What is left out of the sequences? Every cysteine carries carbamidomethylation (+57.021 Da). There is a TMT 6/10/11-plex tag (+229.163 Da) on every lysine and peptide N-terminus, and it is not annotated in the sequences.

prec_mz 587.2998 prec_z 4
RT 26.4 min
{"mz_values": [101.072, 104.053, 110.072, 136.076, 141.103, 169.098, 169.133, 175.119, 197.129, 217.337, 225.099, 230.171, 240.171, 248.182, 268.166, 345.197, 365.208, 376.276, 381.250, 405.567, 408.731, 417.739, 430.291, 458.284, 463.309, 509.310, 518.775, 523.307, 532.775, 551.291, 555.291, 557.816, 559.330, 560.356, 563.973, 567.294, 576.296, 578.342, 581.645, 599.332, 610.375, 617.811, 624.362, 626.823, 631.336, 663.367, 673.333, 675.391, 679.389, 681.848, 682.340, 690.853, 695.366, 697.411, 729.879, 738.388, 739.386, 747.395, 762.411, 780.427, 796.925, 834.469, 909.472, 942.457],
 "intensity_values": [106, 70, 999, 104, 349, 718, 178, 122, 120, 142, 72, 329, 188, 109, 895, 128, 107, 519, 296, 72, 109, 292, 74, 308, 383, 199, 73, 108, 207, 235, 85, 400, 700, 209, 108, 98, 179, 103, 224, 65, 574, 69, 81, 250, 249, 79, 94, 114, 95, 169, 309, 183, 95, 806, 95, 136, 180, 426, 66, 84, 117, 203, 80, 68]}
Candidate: GRPMVISSGM[Oxidation]QSMDTM[Oxidation]K
Est. probability: 0.80
Lower-ranked matches: GRPM[Oxidation]VISSGMQSMDTM[Oxidation]K 0.10
Localization is not certain.
Observed mass: 2345.170 Da
Ions assigned, taking the likeliest candidate:
m/z 101.072: immonium Q
m/z 104.053: immonium M
m/z 230.171: whole tag
m/z 376.276: y(1)
m/z 523.307: y(2)
m/z 557.816: b(9)++
m/z 624.362: y(3)
m/z 631.336: b(10)++
m/z 675.391: y(4)-CH4SO
m/z 695.366: b(11)++
m/z 729.879: b(12)-H2O++
m/z 739.386: y(4)

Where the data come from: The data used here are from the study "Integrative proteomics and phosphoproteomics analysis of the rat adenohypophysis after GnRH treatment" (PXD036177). The sample was obtained from Rattus norvegicus. Recorded for this sample: material: adenohypophysis; multiplexed conditions: negative control and GnRH (gonadorelin) treated. Proteins were proteolysed with trypsin. Precursors were fragmented using HCD; instrument: Q Exactive HF.